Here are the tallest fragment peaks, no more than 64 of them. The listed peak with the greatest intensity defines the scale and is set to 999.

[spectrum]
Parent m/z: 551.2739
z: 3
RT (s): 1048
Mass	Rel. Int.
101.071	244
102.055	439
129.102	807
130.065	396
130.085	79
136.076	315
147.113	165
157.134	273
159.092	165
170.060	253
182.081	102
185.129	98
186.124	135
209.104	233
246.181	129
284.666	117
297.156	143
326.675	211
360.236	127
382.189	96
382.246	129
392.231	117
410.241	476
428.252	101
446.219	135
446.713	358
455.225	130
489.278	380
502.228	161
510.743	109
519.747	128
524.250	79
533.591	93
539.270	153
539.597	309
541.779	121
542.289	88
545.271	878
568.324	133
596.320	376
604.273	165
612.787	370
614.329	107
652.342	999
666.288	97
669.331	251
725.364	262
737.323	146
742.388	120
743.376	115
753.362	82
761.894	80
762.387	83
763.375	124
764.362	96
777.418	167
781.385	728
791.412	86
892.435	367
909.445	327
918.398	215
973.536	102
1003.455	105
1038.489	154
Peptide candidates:
#1 EGKIWEQEYERGK 0.99
Mods: none; Chemical formula: C73H110N20O24; Precursor error: -0.2 ppm; Bonds covered: 10 of 12; Protein match: DNA gyrase subunit B (gyrB, F0RGC0); Residues: 141-153; Taxon: Cellulophaga lytica
Annotation:
mz,ion
101.071,immonium Q
102.055,a1
129.102,y1-H2O
130.085,y1-NH3
136.076,immonium Y
147.113,y1
159.092,immonium W
186.124,y2-H2O
297.156,b3-H2O
326.675,y5(2+)
360.236,y3
382.189,y6-H2O(2+)
410.241,b4-H2O
428.252,b4
446.219,y7-H2O(2+)
446.713,y7-NH3(2+)
455.225,y7(2+)
489.278,y4
510.743,y8-H2O(2+)
519.747,y8(2+)
545.271,prec-H2O(3+)
596.320,b5-H2O
604.273,y9-NH3(2+)
612.787,y9(2+)
614.329,b5
652.342,y5
669.331,y10(2+)
725.364,b6-H2O
743.376,b6
753.362,b12(2+)
761.894,y12(2+)
763.375,y6-H2O
764.362,y6-NH3
781.385,y6
909.445,y7
1038.489,y8

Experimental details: The study covers Cellulophaga lytica and Pseudosulfitobacter pseudonitzschiae. Experimental condition: material: cells from agar colonies; medium: RMAR agar (1.2% agar). Protease used: trypsin. Mass spectrometer Orbitrap Exploris 480, fragmentation HCD.